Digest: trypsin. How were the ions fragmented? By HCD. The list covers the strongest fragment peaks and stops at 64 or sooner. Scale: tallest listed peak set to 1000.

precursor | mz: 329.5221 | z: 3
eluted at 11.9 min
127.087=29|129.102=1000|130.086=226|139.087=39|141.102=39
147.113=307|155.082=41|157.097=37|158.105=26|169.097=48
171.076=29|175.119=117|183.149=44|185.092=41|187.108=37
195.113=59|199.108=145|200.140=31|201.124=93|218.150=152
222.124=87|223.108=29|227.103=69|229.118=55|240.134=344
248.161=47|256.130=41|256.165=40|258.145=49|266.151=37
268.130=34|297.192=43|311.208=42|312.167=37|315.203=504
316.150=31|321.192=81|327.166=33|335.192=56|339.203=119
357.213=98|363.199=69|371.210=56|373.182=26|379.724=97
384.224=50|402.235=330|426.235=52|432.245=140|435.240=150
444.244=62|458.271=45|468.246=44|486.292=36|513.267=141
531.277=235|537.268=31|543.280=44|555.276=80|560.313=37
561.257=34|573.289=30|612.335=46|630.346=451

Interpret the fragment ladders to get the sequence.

The precursor at m/z 329.5221, charge 3+, has a neutral mass of 985.544 Da.

y-ion series, C-terminus onward, starting at 19.018 (water plus a proton):
y1 147.113: +128.095 = K
y2 218.150: +71.037 = A
y3 315.203: +97.053 = P
y4 402.235: +87.032 = S
y5 531.277: +129.042 = E
y6 630.346: +99.069 = V
Step from the last y ion to MH+: 356.21 = a gap, left open

b ions read from the N-terminal end; the starting point is a proton (1.007):
b2 229.118: +228.111 = a mass that would fit D + L/I, or E + V, or M + P
b3 357.213: +128.095 = K

Reading, N- to C-terminus: [gap 228.111]KVESPAK (unresolved stretches are given as masses).

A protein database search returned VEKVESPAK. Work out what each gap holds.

The gap of 228.111 is VE, calculated 228.111.
Total: 985.544 Da calculated, 985.544 Da from the precursor.

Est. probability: 0.99
Peak assignments: 129.102 -> y1-H2O+, 130.086 -> y1-NH3+, 141.102 -> int. PA-CO, 147.113 -> y1+, 157.097 -> int. SP-CO, 158.105 -> y3++, 169.097 -> int. PA, 185.092 -> int. SP, 200.140 -> y2-H2O+, 201.124 -> a2+, 218.150 -> y2+, 229.118 -> b2+, 240.134 -> int. EK-H2O, 256.130 -> int. SPA, 258.145 -> int. EK, 297.192 -> y3-H2O+, 315.203 -> y3+, 316.150 -> int. VES, 339.203 -> b3-H2O+, 357.213 -> b3+, 371.210 -> y7-NH3++, 379.724 -> y7++, 384.224 -> y4-H2O+, 402.235 -> y4+, 435.240 -> y8-H2O++, 444.244 -> y8++, 513.267 -> y5-H2O+, 531.277 -> y5+, 612.335 -> y6-H2O+, 630.346 -> y6+